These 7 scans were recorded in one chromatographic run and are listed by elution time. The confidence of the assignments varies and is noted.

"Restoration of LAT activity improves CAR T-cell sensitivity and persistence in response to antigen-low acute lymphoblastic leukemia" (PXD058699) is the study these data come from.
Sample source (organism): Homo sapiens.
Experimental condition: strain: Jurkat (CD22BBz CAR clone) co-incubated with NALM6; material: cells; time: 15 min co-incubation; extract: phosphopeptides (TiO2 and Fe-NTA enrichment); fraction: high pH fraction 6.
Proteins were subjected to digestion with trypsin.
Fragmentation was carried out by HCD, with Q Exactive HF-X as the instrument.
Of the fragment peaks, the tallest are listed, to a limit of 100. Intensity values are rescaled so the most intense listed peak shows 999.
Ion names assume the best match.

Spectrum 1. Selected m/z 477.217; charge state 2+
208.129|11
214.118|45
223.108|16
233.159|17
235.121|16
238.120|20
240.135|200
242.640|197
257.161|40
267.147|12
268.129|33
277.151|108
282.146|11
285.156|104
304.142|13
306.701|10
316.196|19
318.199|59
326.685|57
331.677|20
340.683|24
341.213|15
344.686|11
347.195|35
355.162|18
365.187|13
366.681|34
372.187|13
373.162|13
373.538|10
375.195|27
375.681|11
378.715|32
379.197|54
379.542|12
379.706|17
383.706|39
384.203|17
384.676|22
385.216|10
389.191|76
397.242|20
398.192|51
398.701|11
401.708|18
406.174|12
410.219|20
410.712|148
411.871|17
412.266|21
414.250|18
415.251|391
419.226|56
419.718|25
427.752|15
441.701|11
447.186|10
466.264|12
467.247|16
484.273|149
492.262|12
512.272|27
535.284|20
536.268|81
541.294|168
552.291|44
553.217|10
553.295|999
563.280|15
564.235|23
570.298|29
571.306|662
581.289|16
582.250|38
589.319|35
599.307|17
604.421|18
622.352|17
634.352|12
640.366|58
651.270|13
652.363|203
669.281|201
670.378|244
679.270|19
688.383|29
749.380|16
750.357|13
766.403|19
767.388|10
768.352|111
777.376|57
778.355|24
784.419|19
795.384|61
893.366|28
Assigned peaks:
- y2, 318.199
- y3, 415.251
- y4, 582.250
- y5, 669.281
- y6, 768.352
- y6²⁺, 384.676
- y7²⁺, 441.701
- b3, 285.156
- b4, 372.187
- y3-H2O, 397.242
- y4-H3PO4, 484.273
- y4-H2O, 564.235
- y4-H3PO4²⁺, 242.640
- y5-H3PO4, 571.306
- y5-H2O, 651.270
- y6-H3PO4, 670.378
- y7-H3PO4, 784.419
- b3-H2O, 267.147
- b3-NH3, 268.129
- b4-NH3, 355.162
- a3, 257.161
Putative peptide: ANVSS(+79.97)PHR(+6.02) (good)
Intensity explained: 40%; Protein match: Proteasome inhibitor PI31 subunit (PSMF1, Q92530); Protein's organism: Homo sapiens

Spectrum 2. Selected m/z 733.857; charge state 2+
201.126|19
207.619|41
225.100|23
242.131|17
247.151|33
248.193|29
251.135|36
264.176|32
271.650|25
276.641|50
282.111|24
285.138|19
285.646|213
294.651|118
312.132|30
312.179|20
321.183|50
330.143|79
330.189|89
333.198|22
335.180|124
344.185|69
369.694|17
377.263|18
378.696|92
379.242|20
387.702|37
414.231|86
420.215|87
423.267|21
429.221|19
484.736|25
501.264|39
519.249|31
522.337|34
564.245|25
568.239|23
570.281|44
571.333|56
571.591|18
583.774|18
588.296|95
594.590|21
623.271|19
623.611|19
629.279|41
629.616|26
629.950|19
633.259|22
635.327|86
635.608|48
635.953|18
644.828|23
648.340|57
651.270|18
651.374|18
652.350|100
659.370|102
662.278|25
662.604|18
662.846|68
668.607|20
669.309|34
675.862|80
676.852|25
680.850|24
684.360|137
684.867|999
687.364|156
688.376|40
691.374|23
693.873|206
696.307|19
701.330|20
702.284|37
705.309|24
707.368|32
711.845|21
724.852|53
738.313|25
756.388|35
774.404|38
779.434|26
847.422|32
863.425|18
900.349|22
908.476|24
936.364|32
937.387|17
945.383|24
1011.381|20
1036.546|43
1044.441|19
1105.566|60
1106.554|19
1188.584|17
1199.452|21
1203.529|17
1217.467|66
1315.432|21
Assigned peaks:
- y3, 423.267
- y4, 522.337
- y5, 651.374
- y6, 779.434
- y7, 908.476
- y8, 1036.546
- y9, 1203.529
- b2, 264.176
- b7, 945.383
- b8, 1044.441
- y9-H3PO4, 1105.566
- b2-NH3, 247.151
- b3-H3PO4, 333.198
- b10-H3PO4, 1188.584
- p-H3PO4²⁺, 684.867
- p-H2O²⁺, 724.852
Putative peptide: TR(+6.02)S(+79.97)QEQEVLER(+6.02) (good)
Intensity explained: 27%; Protein match: Apoptotic chromatin condensation inducer in the nucleus (ACIN1, Q9UKV3); Protein's organism: Homo sapiens

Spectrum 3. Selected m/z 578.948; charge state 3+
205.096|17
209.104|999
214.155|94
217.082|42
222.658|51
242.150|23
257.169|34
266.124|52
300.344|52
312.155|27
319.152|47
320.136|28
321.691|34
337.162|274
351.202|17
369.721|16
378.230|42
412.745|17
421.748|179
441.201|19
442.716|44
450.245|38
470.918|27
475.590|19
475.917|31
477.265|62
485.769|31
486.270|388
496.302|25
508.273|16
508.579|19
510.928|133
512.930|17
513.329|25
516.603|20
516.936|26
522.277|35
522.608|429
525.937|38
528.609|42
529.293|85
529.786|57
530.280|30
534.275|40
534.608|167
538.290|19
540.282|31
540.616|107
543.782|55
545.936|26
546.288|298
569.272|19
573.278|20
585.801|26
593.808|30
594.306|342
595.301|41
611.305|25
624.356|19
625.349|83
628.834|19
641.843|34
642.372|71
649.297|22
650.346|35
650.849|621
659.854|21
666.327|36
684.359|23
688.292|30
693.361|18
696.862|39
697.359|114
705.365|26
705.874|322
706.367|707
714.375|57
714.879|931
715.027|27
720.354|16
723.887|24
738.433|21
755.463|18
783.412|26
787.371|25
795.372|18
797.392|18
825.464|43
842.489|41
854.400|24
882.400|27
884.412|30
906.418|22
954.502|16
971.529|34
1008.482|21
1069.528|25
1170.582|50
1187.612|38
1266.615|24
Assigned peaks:
- y3²⁺, 222.658
- y4, 611.305
- y8, 1069.528
- b2, 209.104
- b3, 337.162
- b4, 450.245
- b6, 666.327
- b7, 795.372
- b8, 882.400
- y4-H3PO4, 513.329
- y4-H3PO4²⁺, 257.169
- y5-H3PO4, 642.372
- y5-H3PO4²⁺, 321.691
- y6-H3PO4, 755.463
- y6-H3PO4²⁺, 378.230
- y7-H3PO4, 842.489
- y7-H3PO4²⁺, 421.748
- y8-H3PO4, 971.529
- y8-H3PO4²⁺, 486.270
- y9-H3PO4²⁺, 543.782
- y10-H3PO4, 1187.612
- y10-H3PO4²⁺, 594.306
- y11-H3PO4²⁺, 650.849
- y12-H3PO4²⁺, 714.879
- y13-H3PO4²⁺, 783.412
- b3-H2O, 319.152
- b3-NH3, 320.136
- b5-NH3, 534.275
- b6-NH3, 649.297
- a8, 854.400
- p-H3PO4³⁺, 546.288
- p-NH3³⁺, 573.278
- int(QI-CO), 214.155
- int(TD), 217.082
- int(QI), 242.150
- int(HQ), 266.124
Putative peptide: AHQITDESLES(+79.97)TR(+6.02)R(+6.02) (fair) or AHQITDESLEST(+79.97)R(+6.02)R(+6.02) (speculative)
Protein match: Synaptosomal-associated protein 23 (SNAP23, O00161); Protein's organism: Homo sapiens

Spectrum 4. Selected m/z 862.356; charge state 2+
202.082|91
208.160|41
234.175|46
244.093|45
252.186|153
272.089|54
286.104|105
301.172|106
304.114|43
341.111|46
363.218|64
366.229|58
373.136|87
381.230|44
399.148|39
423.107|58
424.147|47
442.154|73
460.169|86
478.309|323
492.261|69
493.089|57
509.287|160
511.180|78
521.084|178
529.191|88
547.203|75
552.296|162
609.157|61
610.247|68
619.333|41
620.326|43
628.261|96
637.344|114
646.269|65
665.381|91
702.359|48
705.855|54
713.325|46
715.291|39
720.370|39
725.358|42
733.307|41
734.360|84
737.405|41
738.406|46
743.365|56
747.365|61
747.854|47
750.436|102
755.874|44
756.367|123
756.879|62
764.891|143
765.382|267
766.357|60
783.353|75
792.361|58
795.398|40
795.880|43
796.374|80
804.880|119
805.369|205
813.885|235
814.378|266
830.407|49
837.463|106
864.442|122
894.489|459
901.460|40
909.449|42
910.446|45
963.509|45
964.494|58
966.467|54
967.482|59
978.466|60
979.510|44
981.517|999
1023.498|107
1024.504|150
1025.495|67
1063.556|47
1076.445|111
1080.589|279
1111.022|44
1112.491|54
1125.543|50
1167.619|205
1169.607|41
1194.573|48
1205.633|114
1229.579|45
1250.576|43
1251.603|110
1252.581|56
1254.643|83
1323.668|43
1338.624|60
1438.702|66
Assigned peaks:
- y4, 478.309
- y6, 737.405
- y8, 909.449
- y9, 966.467
- y10, 1023.498
- y12²⁺, 646.269
- b2, 202.082
- y6-NH3, 720.370
- y13-H3PO4, 1250.576
- b3-NH3, 272.089
- y8+i, 910.446
Putative peptide: SNSSGS(+79.97)TGGGDMQPSLR(+6.02) (speculative) or SNSSGST(+79.97)GGGDMQPSLR(+6.02) (speculative) or SNSS(+79.97)GSTGGGDMQPSLR(+6.02) (speculative) or SNS(+79.97)SGSTGGGDMQPSLR(+6.02) (speculative)

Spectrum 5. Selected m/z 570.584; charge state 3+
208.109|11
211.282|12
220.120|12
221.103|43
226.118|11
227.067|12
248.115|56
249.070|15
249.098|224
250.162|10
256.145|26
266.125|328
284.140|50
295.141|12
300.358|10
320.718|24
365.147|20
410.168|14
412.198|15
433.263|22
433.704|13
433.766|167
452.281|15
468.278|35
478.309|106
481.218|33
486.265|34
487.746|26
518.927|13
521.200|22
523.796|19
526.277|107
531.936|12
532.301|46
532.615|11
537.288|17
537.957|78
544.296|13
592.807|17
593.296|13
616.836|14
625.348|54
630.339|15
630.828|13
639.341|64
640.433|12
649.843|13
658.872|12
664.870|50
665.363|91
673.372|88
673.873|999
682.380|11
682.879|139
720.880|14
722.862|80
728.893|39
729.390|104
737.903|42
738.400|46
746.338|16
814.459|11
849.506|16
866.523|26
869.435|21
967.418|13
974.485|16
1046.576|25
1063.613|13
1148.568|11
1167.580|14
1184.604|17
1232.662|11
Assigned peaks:
- y4, 452.281
- y7, 814.459
- y8, 974.485
- y8²⁺, 487.746
- y9²⁺, 537.288
- y11²⁺, 649.843
- y10-NH3, 1184.604
- y10-NH3²⁺, 592.807
- b2-H2O, 227.067
Putative peptide: EDS(+79.97)PQVC(+57.02)DDK(+4.03)GPFK(+4.03) (fair)

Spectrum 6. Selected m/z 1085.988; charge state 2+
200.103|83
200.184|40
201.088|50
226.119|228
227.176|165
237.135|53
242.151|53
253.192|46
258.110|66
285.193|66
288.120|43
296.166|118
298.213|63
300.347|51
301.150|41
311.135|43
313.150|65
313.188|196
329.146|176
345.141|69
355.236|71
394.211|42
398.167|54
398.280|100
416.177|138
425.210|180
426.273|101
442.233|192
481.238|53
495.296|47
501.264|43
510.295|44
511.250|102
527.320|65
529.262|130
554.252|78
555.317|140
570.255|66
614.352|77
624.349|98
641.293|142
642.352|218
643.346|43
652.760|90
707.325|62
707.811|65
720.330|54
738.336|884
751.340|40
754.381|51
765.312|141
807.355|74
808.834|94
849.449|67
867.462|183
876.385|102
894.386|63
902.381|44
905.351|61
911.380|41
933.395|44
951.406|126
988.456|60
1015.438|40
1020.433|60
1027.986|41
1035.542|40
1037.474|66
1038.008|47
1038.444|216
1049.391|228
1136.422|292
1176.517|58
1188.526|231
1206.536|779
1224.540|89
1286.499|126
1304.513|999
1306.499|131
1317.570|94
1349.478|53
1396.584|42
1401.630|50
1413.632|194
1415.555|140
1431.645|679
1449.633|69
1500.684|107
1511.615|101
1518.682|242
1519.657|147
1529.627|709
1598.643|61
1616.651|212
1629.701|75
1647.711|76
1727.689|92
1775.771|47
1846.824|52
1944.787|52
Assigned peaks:
- y2, 296.166
- y3, 425.210
- y4, 554.252
- y5, 641.293
- y6, 738.336
- y9, 1049.391
- y10, 1136.422
- y12, 1304.513
- y12²⁺, 652.760
- y14, 1529.627
- y14²⁺, 765.312
- y15, 1616.651
- y15²⁺, 808.834
- y19, 1944.787
- b2, 227.176
- b3, 298.213
- b4, 355.236
- b5, 426.273
- b6, 555.317
- b7, 642.352
- b9, 867.462
- b11, 1035.542
- y6-H2O, 720.330
- y7-H3PO4, 807.355
- y8-H3PO4, 894.386
- y9-H3PO4, 951.406
- y10-H3PO4, 1038.444
- y12-H3PO4, 1206.536
- y12-H2O, 1286.499
- y13-NH3, 1415.555
- y14-H3PO4, 1431.645
- y14-H2O, 1511.615
- y15-H3PO4, 1518.682
- y15-H2O, 1598.643
- y16-H3PO4, 1647.711
- y16-H2O, 1727.689
- y18-H3PO4, 1775.771
- y19-H3PO4, 1846.824
- y20-H2O²⁺, 1020.433
- b9-H2O, 849.449
- a5, 398.280
- a6, 527.320
- a7, 614.352
- int(AGA), 200.103
- int(AE), 201.088
- int(PQ), 226.119
- int(IAG), 242.151
- int(GAE), 258.110
- int(AES), 288.120
- int(SPQ), 313.150
- int(IAGA), 313.188
- int(AGAE), 329.146
- int(GAES), 345.141
- int(PQPA), 394.211
- int(PQPAS), 481.238
Putative peptide: LIAGAESPQPASGSS(+79.97)PSEEDR(+6.02) (firm)
Intensity explained: 74%; Protein match: Protein kinase C epsilon type (PRKCE, Q02156); Protein's organism: Homo sapiens

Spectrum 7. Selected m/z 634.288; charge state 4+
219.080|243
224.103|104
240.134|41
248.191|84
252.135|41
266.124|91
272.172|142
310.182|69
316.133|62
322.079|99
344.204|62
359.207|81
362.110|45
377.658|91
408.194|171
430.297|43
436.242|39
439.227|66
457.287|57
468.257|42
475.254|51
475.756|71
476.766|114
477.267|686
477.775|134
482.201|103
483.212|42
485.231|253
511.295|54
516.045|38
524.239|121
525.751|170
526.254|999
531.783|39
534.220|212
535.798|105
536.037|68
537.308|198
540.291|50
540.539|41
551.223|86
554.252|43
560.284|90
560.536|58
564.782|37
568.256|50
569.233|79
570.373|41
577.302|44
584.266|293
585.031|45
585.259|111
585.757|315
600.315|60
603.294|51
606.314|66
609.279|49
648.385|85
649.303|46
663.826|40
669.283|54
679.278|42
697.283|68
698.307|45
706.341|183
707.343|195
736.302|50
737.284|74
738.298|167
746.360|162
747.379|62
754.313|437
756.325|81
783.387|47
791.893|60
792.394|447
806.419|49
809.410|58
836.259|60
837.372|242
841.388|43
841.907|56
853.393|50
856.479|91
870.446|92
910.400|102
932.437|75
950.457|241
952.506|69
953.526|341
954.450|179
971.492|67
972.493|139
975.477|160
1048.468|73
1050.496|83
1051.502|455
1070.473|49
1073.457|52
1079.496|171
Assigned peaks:
- y2, 310.182
- y3, 439.227
- y4, 554.252
- y5, 669.283
- y12²⁺, 756.325
- y14²⁺, 841.388
- b2, 266.124
- b4, 482.201
- b5, 569.233
- b6, 697.283
- b7, 754.313
- b7²⁺, 377.658
- b8, 853.393
- b9, 910.400
- b19²⁺, 1048.468
- y6-H3PO4, 738.298
- y7-H3PO4, 837.372
- y8-H3PO4, 950.457
- y9-H3PO4, 1079.496
- y10-H3PO4²⁺, 606.314
- y11-H3PO4²⁺, 663.826
- y12-H3PO4²⁺, 707.343
- y14-H3PO4²⁺, 792.394
- y16-H3PO4²⁺, 870.446
- b5-H2O, 551.223
- b6-H2O, 679.278
- b7-H2O, 736.302
- b7-NH3, 737.284
- b15-NH3²⁺, 791.893
Putative peptide: HQSESQGVGLSDK(+4.03)ELVS(+79.97)DDEER(+6.02) (firm)
Intensity explained: 28%; Protein match: Breast cancer type 1 susceptibility protein (BRCA1, P38398); Protein's organism: Homo sapiens